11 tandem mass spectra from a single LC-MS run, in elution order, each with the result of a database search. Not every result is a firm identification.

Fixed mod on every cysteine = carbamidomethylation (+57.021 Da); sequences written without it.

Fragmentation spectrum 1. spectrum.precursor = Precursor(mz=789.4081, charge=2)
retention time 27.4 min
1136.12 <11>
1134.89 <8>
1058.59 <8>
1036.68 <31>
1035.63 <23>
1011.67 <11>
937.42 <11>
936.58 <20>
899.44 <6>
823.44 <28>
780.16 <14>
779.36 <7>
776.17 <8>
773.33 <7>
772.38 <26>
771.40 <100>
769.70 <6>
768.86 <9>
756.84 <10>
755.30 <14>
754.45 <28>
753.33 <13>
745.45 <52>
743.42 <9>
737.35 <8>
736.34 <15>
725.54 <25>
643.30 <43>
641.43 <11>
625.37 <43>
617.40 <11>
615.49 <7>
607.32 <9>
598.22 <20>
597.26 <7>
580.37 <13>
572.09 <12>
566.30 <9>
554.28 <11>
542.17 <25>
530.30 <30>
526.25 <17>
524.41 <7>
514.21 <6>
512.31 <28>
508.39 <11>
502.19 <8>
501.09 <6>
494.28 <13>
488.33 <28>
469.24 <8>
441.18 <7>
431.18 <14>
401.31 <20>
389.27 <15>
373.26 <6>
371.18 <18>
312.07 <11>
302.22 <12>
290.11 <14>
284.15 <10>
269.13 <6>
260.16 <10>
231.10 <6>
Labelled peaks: 566.30: y5, 736.34: y7 +GI, 823.44: y8 +S, 936.58: y9 +I, 1035.63: y10 +V, 542.17: b5, 641.43: b6 +V, 754.45: b7 +I, 1011.67: b10 +SGI, 524.41: b5-H2O, 514.21: a5, 780.16: precursor-H2O²⁺, 737.35: y7+i, 755.30: b7+i, 937.42: y9+i
Likeliest peptide: KENAVVISGIGCSSR isolated at M+1 [medium]
Neutral mass: 1576.802 Da (M+1 peak)

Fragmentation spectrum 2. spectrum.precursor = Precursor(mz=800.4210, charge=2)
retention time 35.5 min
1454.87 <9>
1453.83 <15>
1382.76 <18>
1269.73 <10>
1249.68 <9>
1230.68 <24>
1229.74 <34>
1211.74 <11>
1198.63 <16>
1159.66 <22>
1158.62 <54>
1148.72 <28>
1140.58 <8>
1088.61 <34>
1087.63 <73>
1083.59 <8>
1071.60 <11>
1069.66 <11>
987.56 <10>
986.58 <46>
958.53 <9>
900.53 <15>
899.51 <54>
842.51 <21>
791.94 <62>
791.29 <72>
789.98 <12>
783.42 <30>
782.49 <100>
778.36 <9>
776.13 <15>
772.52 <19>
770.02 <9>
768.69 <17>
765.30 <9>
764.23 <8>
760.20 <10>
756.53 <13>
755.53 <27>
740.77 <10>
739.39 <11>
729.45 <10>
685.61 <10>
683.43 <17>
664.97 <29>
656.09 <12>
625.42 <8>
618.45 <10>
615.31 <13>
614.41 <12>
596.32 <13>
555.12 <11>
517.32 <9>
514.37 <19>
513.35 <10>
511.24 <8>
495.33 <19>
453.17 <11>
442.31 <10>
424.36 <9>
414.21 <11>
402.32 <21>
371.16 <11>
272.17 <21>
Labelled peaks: 402.32: y4, 517.32: y5 +D, 618.45: y6 +T, 755.53: y7 +H, 842.51: y8 +S, 899.51: y9 +G, 986.58: y10 +S, 1087.63: y11 +T, 1158.62: y12 +A, 1229.74: y13 +A, 615.31: y13²⁺, 664.97: y14²⁺ +V, 272.17: b3 +TGI, 371.16: b4 +V, 442.31: b5 +A, 513.35: b6 +A, 614.41: b7 +T, 1083.59: b12, 1198.63: b13 +D, 1269.73: b14 +A, 1382.76: b15 +L, 1453.83: b16 +A, 1140.58: y12-H2O, 424.36: b5-H2O, 495.33: b6-H2O, 596.32: b7-H2O, 683.43: b8-H2O, 791.29: precursor-H2O²⁺, 756.53: y7+i, 900.53: y9+i, 987.56: y10+i, 1088.61: y11+i, 1159.66: y12+i, 1230.68: y13+i, 1454.87: b16+i
Likeliest peptide: TGIVAATSGSHTDALAK [high]
PTMs: none; Monoisotopic mass: 1598.8264 Da; Explained intensity: 61%; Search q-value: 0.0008; Neutral mass: 1598.827 Da

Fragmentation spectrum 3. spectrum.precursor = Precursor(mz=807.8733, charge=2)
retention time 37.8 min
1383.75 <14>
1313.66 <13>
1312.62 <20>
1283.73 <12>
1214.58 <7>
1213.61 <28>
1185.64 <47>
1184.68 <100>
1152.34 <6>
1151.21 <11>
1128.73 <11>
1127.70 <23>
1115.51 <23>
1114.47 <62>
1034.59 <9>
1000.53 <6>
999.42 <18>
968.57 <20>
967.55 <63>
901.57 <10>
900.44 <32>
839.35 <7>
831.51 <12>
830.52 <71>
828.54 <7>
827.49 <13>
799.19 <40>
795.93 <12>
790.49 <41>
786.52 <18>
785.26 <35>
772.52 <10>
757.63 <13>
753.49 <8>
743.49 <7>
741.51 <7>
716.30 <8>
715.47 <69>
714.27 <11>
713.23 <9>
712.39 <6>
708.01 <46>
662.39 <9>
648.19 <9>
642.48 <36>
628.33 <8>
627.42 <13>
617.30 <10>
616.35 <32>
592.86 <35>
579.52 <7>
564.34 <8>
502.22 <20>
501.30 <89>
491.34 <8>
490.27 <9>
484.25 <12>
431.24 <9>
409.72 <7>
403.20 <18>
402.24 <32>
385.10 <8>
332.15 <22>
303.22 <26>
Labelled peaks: 303.22: y3 +AGR, 402.24: y4 +V, 501.30: y5 +V, 616.35: y6 +D, 715.47: y7 +V, 830.52: y8 +D, 967.55: y9 +H, 1127.70: y10 +C, 564.34: y10²⁺, 1184.68: y11 +G, 592.86: y11²⁺, 1283.73: y12 +V, 642.48: y12²⁺, 708.01: y13²⁺ +M, 772.52: y14²⁺ +E, 332.15: b3 +AEM, 431.24: b4 +V, 648.19: b6 +GC, 785.26: b7 +H, 900.44: b8 +D, 999.42: b9 +V, 1114.47: b10 +D, 1213.61: b11 +V, 1312.62: b12 +V, 1383.75: b13 +A, 484.25: y9²⁺ or y5-NH3, 799.19: precursor-H2O²⁺, 502.22: y5+i, 617.30: y6+i, 716.30: y7+i, 831.51: y8+i, 901.57: b8+i, 968.57: y9+i, 1000.53: b9+i, 1115.51: b10+i, 1128.73: y10+i, 1185.64: y11+i, 1214.58: b11+i, 1313.66: b12+i
Likeliest peptide: AEMVGCHDVDVVAGR [high]
PTMs: only the fixed ones; Monoisotopic mass: 1613.7290 Da; Explained intensity: 81%; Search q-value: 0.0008; Neutral mass: 1613.732 Da

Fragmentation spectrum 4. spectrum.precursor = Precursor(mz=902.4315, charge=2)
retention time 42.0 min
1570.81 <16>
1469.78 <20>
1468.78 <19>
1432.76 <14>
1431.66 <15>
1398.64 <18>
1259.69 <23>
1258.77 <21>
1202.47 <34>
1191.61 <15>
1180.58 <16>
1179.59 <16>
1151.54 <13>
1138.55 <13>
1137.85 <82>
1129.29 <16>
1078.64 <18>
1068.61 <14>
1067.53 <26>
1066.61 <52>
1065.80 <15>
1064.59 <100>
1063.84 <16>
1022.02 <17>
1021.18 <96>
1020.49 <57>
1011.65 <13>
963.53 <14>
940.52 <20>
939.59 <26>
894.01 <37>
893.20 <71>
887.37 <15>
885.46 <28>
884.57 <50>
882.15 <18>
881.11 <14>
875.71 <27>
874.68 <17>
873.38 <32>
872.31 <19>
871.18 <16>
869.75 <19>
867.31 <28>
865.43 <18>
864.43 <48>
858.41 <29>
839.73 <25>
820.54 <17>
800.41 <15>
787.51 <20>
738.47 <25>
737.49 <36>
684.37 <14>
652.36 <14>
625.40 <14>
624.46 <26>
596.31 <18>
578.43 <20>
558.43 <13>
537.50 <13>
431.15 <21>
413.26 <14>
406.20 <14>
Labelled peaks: 406.20: y4, 537.50: y5 +M, 624.46: y6 +S, 737.49: y7 +I, 939.59: y9 +SD, 1151.54: y11 +PD, 652.36: b6, 864.43: b8 +PD, 1066.61: b10 +SD, 1179.59: b11 +I, 1468.78: b14 +SMA, 893.20: precursor-H2O²⁺, 865.43: b8+i, 940.52: y9+i, 1067.53: b10+i, 1469.78: b14+i
Likeliest peptide: FGFGSRPDSDISMATSK isolated at M+1 [medium]
Neutral mass: 1802.848 Da (M+1 peak)

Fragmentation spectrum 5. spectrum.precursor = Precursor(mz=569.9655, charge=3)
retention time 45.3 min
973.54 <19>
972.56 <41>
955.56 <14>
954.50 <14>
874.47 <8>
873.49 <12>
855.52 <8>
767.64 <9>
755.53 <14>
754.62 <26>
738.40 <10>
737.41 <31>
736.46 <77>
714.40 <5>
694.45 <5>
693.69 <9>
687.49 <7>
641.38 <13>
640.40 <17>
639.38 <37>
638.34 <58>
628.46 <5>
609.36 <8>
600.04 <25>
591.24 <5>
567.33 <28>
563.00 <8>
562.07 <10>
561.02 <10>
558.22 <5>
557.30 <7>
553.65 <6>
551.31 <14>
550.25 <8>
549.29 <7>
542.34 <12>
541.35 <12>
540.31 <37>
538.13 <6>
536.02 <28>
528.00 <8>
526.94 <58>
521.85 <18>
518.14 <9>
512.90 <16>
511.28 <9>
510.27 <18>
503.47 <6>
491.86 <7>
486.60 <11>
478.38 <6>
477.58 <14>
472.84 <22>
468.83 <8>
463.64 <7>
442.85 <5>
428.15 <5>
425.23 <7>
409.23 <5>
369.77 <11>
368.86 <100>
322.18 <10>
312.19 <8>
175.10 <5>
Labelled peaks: 175.10: y1 +R, 312.19: y2 +H, 425.23: y3 +I, 540.31: y4 +D, 639.38: y5 +V, 736.46: y6 +P, 368.86: y6²⁺, 600.04: y10²⁺, 754.62: y13²⁺ +DGH, 510.27: b5, 873.49: b8 +IYS, 972.56: b9 +V, 767.64: b14²⁺, 409.23: y7-H2O²⁺, 954.50: b9-H2O, 541.35: y4+i, 640.40: y5+i, 737.41: y6+i, 874.47: b8+i, 973.54: b9+i
Likeliest peptide: TVDGHIYSVPVDIHR [high]
PTMs: none; Monoisotopic mass: 1706.8740 Da; Explained intensity: 49%; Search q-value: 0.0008; Protein: Probable sugar-binding periplasmic protein (H641_05700, U1EXT0); Neutral mass: 1706.875 Da

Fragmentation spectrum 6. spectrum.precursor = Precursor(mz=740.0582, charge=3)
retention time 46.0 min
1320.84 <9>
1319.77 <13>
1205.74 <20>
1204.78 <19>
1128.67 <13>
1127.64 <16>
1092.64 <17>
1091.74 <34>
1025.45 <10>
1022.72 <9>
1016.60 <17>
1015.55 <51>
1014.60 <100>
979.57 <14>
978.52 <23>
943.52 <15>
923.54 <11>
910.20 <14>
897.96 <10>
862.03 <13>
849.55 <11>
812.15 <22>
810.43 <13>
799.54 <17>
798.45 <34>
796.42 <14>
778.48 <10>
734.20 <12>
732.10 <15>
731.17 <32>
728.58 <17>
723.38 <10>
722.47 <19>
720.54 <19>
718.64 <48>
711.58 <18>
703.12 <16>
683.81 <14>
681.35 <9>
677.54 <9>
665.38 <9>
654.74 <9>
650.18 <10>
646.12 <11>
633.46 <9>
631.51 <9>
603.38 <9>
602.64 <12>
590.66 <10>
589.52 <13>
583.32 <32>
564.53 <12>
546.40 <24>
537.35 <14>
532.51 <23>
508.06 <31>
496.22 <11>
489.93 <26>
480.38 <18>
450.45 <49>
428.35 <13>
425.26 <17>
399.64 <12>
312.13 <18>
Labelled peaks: 312.13: y2 +HR, 425.26: y3 +I, 496.22: y4 +A, 583.32: y5 +S, 798.45: y7 +SQ, 450.45: y8²⁺ +T, 1014.60: y9 +N(deam), 508.06: y9²⁺, 1127.64: y10 +L, 564.53: y10²⁺, 910.20: y16²⁺, 537.35: b5, 665.38: b6 +Q, 778.48: b7 +L, 849.55: b8 +A, 978.52: b9 +E, 489.93: b9²⁺, 1091.74: b10 +L, 546.40: b10²⁺, 1204.78: b11 +L, 1319.77: b12 +N(deam), 862.03: b16²⁺, 1022.72: b19²⁺ +AIH, 734.20: precursor-H2O³⁺, 799.54: y7+i, 979.57: b9+i, 1015.55: y9+i, 1092.64: b10+i, 1128.67: y10+i, 1320.84: b12+i
Likeliest peptide: GLTQHQLAELLN(deam)TSQSAIHR [fairly high]
PTMs: deamidation on N12; Monoisotopic mass: 2217.1502 Da; Explained intensity: 57%; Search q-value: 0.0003; Neutral mass: 2217.153 Da

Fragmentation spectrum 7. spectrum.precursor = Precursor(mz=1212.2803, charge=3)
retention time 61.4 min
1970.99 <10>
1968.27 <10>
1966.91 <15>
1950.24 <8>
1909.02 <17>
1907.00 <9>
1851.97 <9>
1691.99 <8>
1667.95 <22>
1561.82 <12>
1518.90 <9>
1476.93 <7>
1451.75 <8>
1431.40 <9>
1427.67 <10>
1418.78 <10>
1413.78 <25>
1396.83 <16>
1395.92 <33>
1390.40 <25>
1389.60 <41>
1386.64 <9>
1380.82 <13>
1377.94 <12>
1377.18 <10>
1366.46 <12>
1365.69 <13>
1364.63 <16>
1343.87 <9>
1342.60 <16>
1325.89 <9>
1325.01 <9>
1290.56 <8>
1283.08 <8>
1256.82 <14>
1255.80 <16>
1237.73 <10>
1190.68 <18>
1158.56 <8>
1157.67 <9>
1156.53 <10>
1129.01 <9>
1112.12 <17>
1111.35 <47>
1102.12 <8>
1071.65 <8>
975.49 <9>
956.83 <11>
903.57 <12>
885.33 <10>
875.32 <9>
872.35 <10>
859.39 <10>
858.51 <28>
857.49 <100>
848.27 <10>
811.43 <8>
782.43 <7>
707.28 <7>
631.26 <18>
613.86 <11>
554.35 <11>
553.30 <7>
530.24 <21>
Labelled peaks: 530.24: y5, 631.26: y6 +T, 857.49: y8 +PE, 1386.64: y14, 1667.95: y17 +PLA, 1111.35: y23²⁺, 1190.68: y25²⁺ +SA, 1290.56: y27²⁺ +TV, 1476.93: y31²⁺, 782.43: b8, 1156.53: b12, 1255.80: b13 +V, 1342.60: b14 +S, 1413.78: b15 +A, 707.28: b15²⁺, 1283.08: b28²⁺, 1389.60: b30²⁺ +NV, 553.30: b6-NH3, 1237.73: b13-H2O, 1395.92: b15-H2O, 1950.24: b21-H2O, 975.49: b21-H2O²⁺, 1380.82: b30-H2O²⁺, 858.51: y8+i, 1256.82: b13+i, 1396.83: b15-H2O+i
Likeliest peptide: LVTANAIVSGETVSAPGGEN(deam)VPLAGATSNVPETPKGDN [medium] / LVTANAIVSGETVSAPGGENVPLAGATSN(deam)VPETPKGDN [very low]
Neutral mass: 3633.819 Da

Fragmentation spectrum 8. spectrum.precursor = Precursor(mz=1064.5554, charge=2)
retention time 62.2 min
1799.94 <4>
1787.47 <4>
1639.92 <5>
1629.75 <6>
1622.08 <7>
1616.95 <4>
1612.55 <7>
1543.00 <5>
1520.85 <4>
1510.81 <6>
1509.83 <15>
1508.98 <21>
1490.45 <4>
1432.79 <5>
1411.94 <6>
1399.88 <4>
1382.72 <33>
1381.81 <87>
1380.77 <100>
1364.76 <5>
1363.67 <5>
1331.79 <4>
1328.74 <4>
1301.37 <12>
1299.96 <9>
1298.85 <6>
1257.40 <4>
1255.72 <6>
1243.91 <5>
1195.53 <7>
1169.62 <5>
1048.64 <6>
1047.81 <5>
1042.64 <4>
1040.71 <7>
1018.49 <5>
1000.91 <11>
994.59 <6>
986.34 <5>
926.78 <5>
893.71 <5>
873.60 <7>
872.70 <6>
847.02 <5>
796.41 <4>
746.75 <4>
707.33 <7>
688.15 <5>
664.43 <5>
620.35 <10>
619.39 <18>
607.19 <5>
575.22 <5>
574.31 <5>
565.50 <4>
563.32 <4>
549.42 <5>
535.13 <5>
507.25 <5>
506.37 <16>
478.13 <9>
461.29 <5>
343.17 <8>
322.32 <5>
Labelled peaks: 563.32: y4, 926.78: y7 +YSI, 1040.71: y8 +N, 1169.62: y9 +E, 1380.77: y11 +PN, 1508.98: y12 +K, 1622.08: y13 +I, 986.34: y15²⁺ +WY, 343.17: b3 +GVW, 506.37: b4 +Y, 619.39: b5 +I, 1364.76: b11, 478.13: a4, 507.25: b4+i, 1381.81: y11+i, 1509.83: y12+i
Likeliest peptide: GVWYIKPNENYSIQFLR isolated at M+1 [fairly high] / GVWYIKPN(deam)ENYSIQFLR [very low]
PTMs: none; Monoisotopic mass: 2126.0949 Da; Explained intensity: 52%; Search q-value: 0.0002; Neutral mass: 2127.096 Da (M+1 peak)

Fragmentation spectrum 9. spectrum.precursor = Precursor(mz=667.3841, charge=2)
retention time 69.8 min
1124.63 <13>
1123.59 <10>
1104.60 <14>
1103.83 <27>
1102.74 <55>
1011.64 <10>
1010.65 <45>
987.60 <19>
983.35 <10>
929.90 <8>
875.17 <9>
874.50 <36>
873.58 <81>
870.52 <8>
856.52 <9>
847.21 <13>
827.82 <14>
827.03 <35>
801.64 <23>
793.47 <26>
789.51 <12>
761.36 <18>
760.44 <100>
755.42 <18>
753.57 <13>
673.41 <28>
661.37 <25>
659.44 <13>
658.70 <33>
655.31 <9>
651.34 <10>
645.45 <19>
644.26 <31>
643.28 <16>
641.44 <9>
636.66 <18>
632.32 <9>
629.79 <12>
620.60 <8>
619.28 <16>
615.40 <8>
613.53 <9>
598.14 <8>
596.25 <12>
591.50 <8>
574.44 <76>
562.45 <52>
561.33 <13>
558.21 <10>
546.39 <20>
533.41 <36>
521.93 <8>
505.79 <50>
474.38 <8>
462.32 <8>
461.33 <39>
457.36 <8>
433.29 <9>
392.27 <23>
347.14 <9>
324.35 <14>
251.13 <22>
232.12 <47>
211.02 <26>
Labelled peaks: 232.12: y2 +GR, 347.14: y3 +D, 533.41: y5 +SV, 661.37: y6 +Q, 760.44: y7 +V, 873.58: y8 +L, 1010.65: y9 +H, 505.79: y9²⁺, 1123.59: y10 +L, 562.45: y10²⁺, 211.02: b2 +PI, 324.35: b3 +L, 461.33: b4 +H, 574.44: b5 +L, 673.41: b6 +V, 801.64: b7 +Q, 987.60: b9 +SV, 1102.74: b10 +D, 856.52: y8-NH3, 870.52: b8-H2O, 433.29: a4, 546.39: a5, 658.70: precursor-H2O²⁺, 462.32: b4+i, 761.36: y7+i, 874.50: y8+i, 1011.64: y9+i, 1103.83: b10+i
Likeliest peptide: PILHLVQSVDGR [high]
PTMs: none; Monoisotopic mass: 1332.7514 Da; Explained intensity: 65%; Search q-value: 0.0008; Protein: NADH dehydrogenase (H641_05898, U1EXH4); Neutral mass: 1332.754 Da

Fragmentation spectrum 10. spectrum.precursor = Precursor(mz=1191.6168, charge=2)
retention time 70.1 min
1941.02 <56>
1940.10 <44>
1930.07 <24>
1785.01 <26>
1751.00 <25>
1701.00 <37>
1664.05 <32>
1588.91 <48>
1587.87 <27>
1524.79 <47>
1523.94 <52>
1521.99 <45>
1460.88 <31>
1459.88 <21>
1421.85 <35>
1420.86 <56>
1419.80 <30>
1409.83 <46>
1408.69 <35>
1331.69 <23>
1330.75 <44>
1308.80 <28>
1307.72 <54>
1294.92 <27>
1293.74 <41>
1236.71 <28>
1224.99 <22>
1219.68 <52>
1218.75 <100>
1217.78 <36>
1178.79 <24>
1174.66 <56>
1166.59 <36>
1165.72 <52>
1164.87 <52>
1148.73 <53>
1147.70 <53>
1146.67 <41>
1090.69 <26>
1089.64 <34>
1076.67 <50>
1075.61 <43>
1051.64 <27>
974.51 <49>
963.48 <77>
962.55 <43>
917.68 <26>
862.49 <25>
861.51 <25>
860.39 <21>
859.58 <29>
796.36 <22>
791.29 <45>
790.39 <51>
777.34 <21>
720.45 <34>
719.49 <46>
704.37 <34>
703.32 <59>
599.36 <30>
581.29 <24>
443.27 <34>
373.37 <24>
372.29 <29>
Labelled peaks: 719.49: y6, 790.39: y7 +A, 861.51: y8 +A, 962.55: y9 +T, 1075.61: y10 +L, 1146.67: y11 +A, 1217.78: y12 +A, 1330.75: y13 +I, 1459.88: y14 +Q(deam), 1587.87: y15 +Q, 1701.00: y16 +L, 1930.07: y19 +GAT, 581.29: b6, 1165.72: b11, 1236.71: b12 +A, 1307.72: b13 +A, 1420.86: b14 +L, 1521.99: b15 +T, 1664.05: b17 +AA, 1785.01: y17-NH3, 777.34: b8-H2O, 1147.70: b11-H2O, 1166.59: b11+i, 1308.80: b13+i, 1331.69: y13+i, 1421.85: b14+i
Likeliest peptide: THDVGATLQQ(deam)IAALTAAGCDIVR [medium] / THDVGATLQ(deam)QIAALTAAGCDIVR [very low]
Protein: 4-hydroxy-3-methylbut-2-en-1-yl diphosphate synthase (flavodoxin) (ispG, A0A9X5R295); Neutral mass: 2381.219 Da

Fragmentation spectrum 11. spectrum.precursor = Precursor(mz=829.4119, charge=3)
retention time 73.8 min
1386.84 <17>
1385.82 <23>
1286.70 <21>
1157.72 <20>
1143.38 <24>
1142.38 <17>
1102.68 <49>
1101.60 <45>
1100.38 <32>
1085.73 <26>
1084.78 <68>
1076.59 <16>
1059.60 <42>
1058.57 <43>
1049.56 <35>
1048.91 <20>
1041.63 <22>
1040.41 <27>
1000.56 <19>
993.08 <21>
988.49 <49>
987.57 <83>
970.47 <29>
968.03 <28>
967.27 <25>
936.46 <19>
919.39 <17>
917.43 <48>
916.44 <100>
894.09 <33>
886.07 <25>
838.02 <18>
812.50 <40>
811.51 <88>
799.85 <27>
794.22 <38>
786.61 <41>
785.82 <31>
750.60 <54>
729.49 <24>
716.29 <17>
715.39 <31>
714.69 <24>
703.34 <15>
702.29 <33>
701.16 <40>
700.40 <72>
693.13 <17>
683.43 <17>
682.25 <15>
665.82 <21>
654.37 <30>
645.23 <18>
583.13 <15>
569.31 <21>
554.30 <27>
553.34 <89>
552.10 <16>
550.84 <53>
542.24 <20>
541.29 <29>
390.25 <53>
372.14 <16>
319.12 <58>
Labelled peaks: 319.12: y3 +DGK, 390.25: y4 +A, 553.34: y5 +Y, 700.40: y6 +F, 916.44: y8 +SE, 987.57: y9 +A, 1058.57: y10 +A, 1157.72: y11 +V, 1385.82: y13 +LD, 1101.60: b11, 665.82: b13²⁺ +LD, 750.60: b15²⁺ +VA, 894.09: b18²⁺ +ASE, 1048.91: b20²⁺ +FY, 1084.78: b21²⁺ +A, 1142.38: b22²⁺ +D, 372.14: y4-H2O, 683.43: y6-NH3, 970.47: y9-NH3, 785.82: b16²⁺ or y15²⁺, 554.30: y5+i, 988.49: y9+i, 1386.84: y13+i
Likeliest peptide: GYEPGKDVALALDVAASEFYADGK [fairly high]
PTMs: none; Monoisotopic mass: 2485.2013 Da; Explained intensity: 46%; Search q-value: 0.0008; Protein: Enolase (eno, U1F899); Neutral mass: 2485.214 Da

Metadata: This one is from Cutibacterium granulosum DSM 20700. Proteolysis: trypsin. Acquired on Orbitrap Fusion Lumos with CID. Fragments were measured at unit resolution, so match them within 0.5 m/z.